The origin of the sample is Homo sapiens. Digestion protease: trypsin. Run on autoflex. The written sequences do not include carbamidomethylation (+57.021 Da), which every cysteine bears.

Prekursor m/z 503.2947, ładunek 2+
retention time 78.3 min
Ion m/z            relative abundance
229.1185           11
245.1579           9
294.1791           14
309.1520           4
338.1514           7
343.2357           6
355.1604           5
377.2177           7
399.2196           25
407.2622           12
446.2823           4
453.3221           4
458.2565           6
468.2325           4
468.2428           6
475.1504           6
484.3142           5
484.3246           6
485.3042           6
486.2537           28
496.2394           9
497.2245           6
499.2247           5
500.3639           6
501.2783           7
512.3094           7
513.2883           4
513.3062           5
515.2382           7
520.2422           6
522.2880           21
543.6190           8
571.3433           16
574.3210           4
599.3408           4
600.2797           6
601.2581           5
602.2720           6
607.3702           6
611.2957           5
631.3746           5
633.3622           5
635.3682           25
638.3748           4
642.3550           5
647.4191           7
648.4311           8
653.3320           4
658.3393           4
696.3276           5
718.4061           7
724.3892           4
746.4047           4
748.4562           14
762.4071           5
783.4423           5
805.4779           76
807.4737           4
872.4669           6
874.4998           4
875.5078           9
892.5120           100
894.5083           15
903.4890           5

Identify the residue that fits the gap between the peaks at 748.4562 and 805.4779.
For a gap of 57.0217, the match is glycine (G), with residue mass 57.0215.

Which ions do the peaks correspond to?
{"805.4779": "y7+", "635.3682": "y5+", "399.2196": "int. GILN[Deamidated]", "522.2880": "y4+", "571.3433": "a6+", "748.4562": "y6+", "294.1791": "y2+", "407.2622": "y3+", "484.3142": "b5+", "599.3408": "b6+"}

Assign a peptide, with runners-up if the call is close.
SIGILN[Deamidated]IFK (confidence 98%)

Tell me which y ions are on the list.
y2, y3, y4, y5, y6 and y7.